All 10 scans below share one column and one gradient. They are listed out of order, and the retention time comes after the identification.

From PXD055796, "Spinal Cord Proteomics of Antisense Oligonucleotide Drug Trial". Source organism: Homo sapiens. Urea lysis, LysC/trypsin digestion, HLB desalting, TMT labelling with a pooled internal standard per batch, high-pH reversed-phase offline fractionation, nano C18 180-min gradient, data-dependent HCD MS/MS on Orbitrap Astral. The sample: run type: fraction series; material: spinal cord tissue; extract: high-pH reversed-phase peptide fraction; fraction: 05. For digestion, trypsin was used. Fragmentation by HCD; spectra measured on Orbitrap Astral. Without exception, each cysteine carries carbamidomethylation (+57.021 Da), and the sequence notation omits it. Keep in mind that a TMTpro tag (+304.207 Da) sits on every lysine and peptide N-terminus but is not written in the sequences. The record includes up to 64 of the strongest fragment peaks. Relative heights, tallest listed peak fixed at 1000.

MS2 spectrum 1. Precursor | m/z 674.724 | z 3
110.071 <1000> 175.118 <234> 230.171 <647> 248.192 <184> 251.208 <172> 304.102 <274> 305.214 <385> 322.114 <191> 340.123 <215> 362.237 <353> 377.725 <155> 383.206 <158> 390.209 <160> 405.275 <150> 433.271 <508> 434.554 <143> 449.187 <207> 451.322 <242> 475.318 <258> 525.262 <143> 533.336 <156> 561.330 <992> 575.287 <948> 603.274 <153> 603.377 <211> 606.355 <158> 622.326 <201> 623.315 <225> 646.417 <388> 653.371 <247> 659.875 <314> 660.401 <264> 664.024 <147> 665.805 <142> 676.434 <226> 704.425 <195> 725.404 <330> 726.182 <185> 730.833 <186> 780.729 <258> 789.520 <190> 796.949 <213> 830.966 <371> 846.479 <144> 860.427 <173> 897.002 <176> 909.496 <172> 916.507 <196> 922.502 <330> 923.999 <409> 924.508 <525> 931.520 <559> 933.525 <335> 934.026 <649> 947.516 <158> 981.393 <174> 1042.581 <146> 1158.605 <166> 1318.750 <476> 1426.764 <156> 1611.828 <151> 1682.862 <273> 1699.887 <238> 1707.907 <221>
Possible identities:
  GLQTPVKDAGGGTGR - 99%
Explained peaks: 175.118 -> y1, 305.214 -> cleaved tag, 362.237 -> b1, 390.209 -> y4, 475.318 -> b2, 575.287 -> y7, 603.377 -> b3, 659.875 -> y11++, 676.434 -> a4, 704.425 -> b4, 830.966 -> y14++, 1318.750 -> y11
Elution time: 2.7 minutes

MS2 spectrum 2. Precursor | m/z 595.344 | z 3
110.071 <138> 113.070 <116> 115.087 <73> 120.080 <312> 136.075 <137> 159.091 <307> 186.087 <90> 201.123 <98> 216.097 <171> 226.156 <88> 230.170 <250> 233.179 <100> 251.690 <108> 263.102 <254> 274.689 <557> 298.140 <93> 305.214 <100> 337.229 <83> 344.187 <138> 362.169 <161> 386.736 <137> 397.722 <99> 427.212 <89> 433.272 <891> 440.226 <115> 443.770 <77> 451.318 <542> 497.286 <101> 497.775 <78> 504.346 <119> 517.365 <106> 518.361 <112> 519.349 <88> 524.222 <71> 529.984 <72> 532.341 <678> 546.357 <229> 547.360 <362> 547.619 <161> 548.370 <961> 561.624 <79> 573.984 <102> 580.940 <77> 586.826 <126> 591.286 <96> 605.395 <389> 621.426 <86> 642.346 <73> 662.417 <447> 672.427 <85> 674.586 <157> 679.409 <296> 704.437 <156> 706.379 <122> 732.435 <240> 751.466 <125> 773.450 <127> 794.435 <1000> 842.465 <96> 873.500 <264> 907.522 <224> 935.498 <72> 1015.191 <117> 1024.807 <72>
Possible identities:
  QVFDLSQGGPK - 99%
Explained peaks: 120.080 -> immonium F, 186.087 -> QG internal, 201.123 -> LS internal, 216.097 -> SQ internal, 263.102 -> FD internal, 274.689 -> y2++, 305.214 -> cleaved tag, 362.169 -> VFD internal, 433.272 -> b1, 451.318 -> y1, 504.346 -> a2, 532.341 -> b2, 548.370 -> y2, 605.395 -> y3, 662.417 -> y4, 679.409 -> b3, 773.450 -> y5-NH3, 794.435 -> b4, 907.522 -> b5
Elution time: 7.2 minutes

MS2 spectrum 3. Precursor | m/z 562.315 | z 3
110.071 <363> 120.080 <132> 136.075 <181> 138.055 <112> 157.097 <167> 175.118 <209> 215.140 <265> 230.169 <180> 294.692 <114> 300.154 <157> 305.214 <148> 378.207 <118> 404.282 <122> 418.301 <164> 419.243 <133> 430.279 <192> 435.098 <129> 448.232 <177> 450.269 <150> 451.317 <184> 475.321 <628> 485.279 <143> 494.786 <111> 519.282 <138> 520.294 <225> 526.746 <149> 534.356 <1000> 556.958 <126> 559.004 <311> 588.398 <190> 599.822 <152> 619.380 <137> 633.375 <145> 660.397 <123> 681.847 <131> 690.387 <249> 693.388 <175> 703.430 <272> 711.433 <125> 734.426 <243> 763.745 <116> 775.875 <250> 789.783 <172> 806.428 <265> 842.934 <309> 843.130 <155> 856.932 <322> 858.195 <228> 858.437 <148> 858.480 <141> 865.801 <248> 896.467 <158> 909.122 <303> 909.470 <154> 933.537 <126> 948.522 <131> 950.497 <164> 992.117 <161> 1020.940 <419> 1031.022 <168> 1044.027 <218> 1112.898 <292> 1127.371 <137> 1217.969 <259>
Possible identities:
  VALDM[+15.9949]TTLTIMR - 99%
Explained peaks: 175.118 -> y1, 305.214 -> cleaved tag, 404.282 -> b1, 419.243 -> y3, 475.321 -> b2, 520.294 -> y4, 588.398 -> b3, 633.375 -> y5, 703.430 -> b4, 734.426 -> y6
Elution time: 10.1 minutes

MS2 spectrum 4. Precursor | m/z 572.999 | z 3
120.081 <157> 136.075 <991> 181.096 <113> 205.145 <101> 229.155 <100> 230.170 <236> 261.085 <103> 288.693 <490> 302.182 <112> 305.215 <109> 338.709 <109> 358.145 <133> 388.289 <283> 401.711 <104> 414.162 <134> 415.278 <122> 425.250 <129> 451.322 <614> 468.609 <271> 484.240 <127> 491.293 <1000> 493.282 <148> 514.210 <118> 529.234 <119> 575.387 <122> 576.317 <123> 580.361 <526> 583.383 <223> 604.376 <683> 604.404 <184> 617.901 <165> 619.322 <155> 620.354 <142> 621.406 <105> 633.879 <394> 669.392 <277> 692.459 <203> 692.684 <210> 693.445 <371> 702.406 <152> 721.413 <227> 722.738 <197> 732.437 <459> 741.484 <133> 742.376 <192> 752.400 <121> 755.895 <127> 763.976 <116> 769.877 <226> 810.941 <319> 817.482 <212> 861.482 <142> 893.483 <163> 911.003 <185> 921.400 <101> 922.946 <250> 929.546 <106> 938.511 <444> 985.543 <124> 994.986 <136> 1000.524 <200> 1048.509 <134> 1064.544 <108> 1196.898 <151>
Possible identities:
  WIQEYLEK - 99%
Explained peaks: 136.075 -> immonium Y, 305.215 -> cleaved tag, 338.709 -> y3-NH3++, 451.322 -> y1, 491.293 -> b1, 493.282 -> y5++, 580.361 -> y2, 604.376 -> b2, 693.445 -> y3, 732.437 -> b3, 861.482 -> b4, 985.543 -> y5
Elution time: 11.3 minutes

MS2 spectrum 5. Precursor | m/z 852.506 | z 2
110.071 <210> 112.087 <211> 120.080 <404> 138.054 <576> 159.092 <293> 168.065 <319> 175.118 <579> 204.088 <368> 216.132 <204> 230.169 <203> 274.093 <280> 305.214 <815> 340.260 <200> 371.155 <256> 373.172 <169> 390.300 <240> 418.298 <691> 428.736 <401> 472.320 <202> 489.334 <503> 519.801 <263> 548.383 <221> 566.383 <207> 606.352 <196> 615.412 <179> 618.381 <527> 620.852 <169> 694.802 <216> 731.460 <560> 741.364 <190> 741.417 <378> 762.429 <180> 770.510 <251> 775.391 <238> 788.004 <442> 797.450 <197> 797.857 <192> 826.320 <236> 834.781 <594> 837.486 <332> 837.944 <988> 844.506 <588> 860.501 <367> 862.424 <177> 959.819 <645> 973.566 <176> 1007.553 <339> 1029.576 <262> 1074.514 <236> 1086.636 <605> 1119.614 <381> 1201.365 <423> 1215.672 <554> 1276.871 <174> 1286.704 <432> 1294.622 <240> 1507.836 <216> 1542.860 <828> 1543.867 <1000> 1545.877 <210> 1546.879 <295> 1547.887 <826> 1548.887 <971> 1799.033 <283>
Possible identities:
  IAELEMQLLLAR - 99%
Explained peaks: 112.087 -> immonium R-NH3, 175.118 -> y1, 305.214 -> cleaved tag, 340.260 -> LLL internal, 390.300 -> a1, 418.298 -> b1, 472.320 -> y4, 489.334 -> b2, 618.381 -> b3, 731.460 -> b4, 844.506 -> y7, 860.501 -> b5, 1086.636 -> y9, 1215.672 -> y10, 1286.704 -> y11
Elution time: 14.9 minutes

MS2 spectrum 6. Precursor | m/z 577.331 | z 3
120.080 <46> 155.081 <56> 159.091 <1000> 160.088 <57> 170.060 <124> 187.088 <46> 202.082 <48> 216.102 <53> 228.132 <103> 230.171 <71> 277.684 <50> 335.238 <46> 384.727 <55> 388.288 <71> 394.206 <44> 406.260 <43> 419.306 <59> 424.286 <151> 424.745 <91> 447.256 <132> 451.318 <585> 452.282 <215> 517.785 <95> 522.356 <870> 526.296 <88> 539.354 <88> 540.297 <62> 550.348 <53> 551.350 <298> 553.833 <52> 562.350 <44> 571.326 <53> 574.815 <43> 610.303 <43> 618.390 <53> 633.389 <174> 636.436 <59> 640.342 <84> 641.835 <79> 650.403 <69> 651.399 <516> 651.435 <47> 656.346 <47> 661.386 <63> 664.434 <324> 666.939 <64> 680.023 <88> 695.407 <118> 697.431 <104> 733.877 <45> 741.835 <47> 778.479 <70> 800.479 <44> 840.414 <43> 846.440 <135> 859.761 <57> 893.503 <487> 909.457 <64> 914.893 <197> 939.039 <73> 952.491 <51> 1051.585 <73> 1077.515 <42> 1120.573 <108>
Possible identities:
  FVLNDWEAK - 99%
Explained peaks: 120.080 -> immonium F, 159.091 -> immonium W, 228.132 -> LN internal, 424.286 -> a1, 451.318 -> y1, 452.282 -> b1, 522.356 -> y2, 551.350 -> b2, 571.326 -> precursor-H2O+++, 633.389 -> y3-H2O, 636.436 -> a3, 651.399 -> y3, 664.434 -> b3, 778.479 -> b4, 893.503 -> b5
Elution time: 10.9 minutes

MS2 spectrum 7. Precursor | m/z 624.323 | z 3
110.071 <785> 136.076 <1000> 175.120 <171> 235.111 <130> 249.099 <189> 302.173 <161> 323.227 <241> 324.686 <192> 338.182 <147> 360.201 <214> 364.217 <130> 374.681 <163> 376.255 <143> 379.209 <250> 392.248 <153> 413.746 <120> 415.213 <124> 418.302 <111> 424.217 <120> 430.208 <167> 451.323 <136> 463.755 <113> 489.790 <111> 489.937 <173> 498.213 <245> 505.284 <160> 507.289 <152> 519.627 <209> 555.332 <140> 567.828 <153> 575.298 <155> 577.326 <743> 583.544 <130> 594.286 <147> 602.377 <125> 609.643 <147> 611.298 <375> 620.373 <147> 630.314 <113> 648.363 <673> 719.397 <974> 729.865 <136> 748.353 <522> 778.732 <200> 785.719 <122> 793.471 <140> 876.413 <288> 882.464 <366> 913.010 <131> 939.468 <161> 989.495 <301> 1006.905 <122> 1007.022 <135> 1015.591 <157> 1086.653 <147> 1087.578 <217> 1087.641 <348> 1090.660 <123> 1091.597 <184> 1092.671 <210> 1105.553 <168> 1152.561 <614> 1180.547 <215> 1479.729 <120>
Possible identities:
  SNAAAYLQHLCYR - 99%
Explained peaks: 110.071 -> immonium H, 136.076 -> immonium Y, 175.120 -> y1, 338.182 -> y2, 374.681 -> y5++, 379.209 -> LQH internal, 392.248 -> b1, 498.213 -> y3, 577.326 -> b3, 611.298 -> y4, 620.373 -> a4, 648.363 -> b4, 719.397 -> b5, 748.353 -> y5, 876.413 -> y6, 882.464 -> b6, 989.495 -> y7, 1152.561 -> y8, 1479.729 -> y12
Elution time: 5.6 minutes

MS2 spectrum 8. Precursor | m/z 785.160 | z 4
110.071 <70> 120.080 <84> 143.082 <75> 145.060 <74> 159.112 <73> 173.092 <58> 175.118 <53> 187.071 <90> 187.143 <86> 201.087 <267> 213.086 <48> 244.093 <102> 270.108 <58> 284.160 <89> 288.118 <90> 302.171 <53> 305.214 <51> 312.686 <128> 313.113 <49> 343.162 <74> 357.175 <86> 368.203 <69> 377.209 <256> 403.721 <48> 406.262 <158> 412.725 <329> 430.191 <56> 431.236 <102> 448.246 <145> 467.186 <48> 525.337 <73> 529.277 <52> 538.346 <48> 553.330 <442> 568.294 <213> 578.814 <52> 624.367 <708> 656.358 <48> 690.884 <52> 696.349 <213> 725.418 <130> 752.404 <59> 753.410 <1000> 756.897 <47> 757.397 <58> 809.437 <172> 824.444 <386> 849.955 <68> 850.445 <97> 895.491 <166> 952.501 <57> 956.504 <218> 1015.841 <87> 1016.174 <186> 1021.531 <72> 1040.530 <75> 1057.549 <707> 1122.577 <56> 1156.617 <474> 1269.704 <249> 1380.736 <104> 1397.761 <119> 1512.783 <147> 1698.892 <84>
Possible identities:
  TFAEAAGSGETLSVDQLVTFLQHQQR - 99%
Explained peaks: 110.071 -> immonium H, 120.080 -> immonium F, 143.082 -> AA internal, 145.060 -> GS internal, 173.092 -> AE-CO internal, 175.118 -> y1, 187.071 -> GE internal, 201.087 -> AE internal, 244.093 -> DQ internal, 270.108 -> GET-H2O internal, 284.160 -> TLS-H2O internal, 288.118 -> GET internal, 302.171 -> TLS internal, 305.214 -> cleaved tag, 343.162 -> VDQ internal, 357.175 -> DQL internal, 406.262 -> b1, 430.191 -> SVDQ internal, 431.236 -> y3, 525.337 -> a2, 529.277 -> y8++, 553.330 -> b2, 568.294 -> y4, 578.814 -> y9++, 624.367 -> b3, 696.349 -> y5, 725.418 -> a4, 753.410 -> b4, 756.897 -> y12++, 757.397 -> y12++ iso1, 809.437 -> y6, 824.444 -> b5, 849.955 -> y14++, 895.491 -> b6, 952.501 -> b7, 956.504 -> y7, 1021.531 -> y17++, 1040.530 -> y8-NH3, 1057.549 -> y8, 1156.617 -> y9, 1269.704 -> y10, 1380.736 -> y11-NH3, 1397.761 -> y11, 1512.783 -> y12, 1698.892 -> y14
Elution time: 14.1 minutes

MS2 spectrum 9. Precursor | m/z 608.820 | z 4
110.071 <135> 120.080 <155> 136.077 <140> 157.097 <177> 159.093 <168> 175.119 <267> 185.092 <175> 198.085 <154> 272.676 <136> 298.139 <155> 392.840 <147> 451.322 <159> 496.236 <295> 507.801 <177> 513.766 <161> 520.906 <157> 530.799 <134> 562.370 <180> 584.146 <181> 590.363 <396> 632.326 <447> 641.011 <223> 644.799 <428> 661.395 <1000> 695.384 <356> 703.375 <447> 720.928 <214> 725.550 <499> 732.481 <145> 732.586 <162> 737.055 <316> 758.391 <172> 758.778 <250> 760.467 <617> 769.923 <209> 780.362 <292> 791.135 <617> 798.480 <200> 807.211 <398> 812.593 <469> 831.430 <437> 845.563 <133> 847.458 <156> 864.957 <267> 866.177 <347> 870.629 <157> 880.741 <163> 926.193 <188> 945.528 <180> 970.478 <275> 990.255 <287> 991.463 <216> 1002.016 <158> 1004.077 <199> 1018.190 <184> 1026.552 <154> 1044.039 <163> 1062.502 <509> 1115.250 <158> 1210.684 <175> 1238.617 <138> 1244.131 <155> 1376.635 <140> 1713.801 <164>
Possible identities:
  VWAVLPSSPEACGAASLQER - 99%
Explained peaks: 159.093 -> immonium W, 175.119 -> y1, 298.139 -> PEA internal, 496.236 -> y9++, 562.370 -> a2, 590.363 -> b2, 632.326 -> y5, 644.799 -> y12++, 661.395 -> b3, 703.375 -> y6, 760.467 -> b4, 780.362 -> y15++, 831.430 -> y8, 991.463 -> y9, 1062.502 -> y10
Elution time: 11.3 minutes

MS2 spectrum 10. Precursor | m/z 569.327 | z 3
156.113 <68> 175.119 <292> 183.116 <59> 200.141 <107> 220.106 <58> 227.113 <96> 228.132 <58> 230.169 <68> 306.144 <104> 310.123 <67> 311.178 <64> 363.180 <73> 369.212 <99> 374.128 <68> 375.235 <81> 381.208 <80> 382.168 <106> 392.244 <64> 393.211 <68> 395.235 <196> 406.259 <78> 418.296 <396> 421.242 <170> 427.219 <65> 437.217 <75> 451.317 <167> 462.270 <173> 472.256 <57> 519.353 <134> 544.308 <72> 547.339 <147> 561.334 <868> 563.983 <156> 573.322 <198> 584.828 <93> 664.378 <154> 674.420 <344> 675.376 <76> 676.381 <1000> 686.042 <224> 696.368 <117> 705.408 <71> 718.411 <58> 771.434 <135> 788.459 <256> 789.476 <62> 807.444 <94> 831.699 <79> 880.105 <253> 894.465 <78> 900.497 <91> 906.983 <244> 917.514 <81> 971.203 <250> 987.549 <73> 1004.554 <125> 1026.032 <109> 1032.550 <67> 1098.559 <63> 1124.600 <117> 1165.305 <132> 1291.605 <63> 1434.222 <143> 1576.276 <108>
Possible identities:
  LEELENLVSSLR - 99%
Explained peaks: 175.119 -> y1, 200.141 -> NL-CO internal, 228.132 -> NL internal, 375.235 -> y3, 418.296 -> b1, 462.270 -> y4, 519.353 -> a2, 544.308 -> y5-NH3, 547.339 -> b2, 561.334 -> y5, 674.420 -> y6, 676.381 -> b3, 771.434 -> y7-NH3, 788.459 -> y7, 789.476 -> b4, 900.497 -> b5-H2O, 917.514 -> y8, 1004.554 -> a6, 1032.550 -> b6
Elution time: 15.3 minutes